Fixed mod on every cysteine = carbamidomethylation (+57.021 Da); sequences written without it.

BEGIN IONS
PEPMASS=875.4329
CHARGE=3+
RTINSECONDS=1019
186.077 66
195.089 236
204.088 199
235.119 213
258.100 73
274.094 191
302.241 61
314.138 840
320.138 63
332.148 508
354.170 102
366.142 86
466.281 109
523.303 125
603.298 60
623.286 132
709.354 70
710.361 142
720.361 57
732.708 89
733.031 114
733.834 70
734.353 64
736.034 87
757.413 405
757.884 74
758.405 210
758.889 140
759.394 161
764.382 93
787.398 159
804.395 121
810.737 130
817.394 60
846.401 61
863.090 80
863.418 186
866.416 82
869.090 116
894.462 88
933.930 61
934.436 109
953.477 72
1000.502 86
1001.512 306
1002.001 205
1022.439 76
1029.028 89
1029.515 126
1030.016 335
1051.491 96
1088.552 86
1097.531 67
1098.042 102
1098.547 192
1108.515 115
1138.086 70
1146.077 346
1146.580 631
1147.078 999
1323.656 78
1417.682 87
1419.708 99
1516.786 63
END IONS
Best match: GHHPHGPPPHGPPPHGHHPHGPPPR - very high
Modified residues: none
Calculated monoisotopic mass: 2623.2707 Da
Share of listed intensity explained: 57%
Cleavages seen: 14 of 24
Organism: Equus caballus
Residues whose order the peaks leave open: G1-H2, P9-H10, P13-H15, G16-H17, P19-H20, P22-R25
Annotation:
466.281,y4
523.303,y5
757.413,y7
894.462,y8
1088.552,y10
1419.708,y13
710.361,y13(2+)
1516.786,y14
758.889,y14(2+)
787.398,y15(2+)
1001.512,y19(2+)
1030.016,y20(2+)
1098.547,y21(2+)
1147.078,y22(2+)
810.737,y23(3+)
195.089,b2
332.148,b3
623.286,b6
817.394,b8
1051.491,b10
1108.515,b11
603.298,b12(2+)
934.436,b18(2+)
314.138,b3-18
235.119,int. HP
759.394,y14(2+) iso1

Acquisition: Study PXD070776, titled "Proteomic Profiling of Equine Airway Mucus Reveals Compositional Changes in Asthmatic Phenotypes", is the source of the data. Biological source: Equus caballus. Experimental condition: material: airway mucus from bronchoalveolar lavage fluid; extract: Alcian Blue precipitated mucus pellet, FASP tryptic digest. The proteins had been digested by trypsin. Precursors were fragmented using HCD; instrument: Q Exactive HF.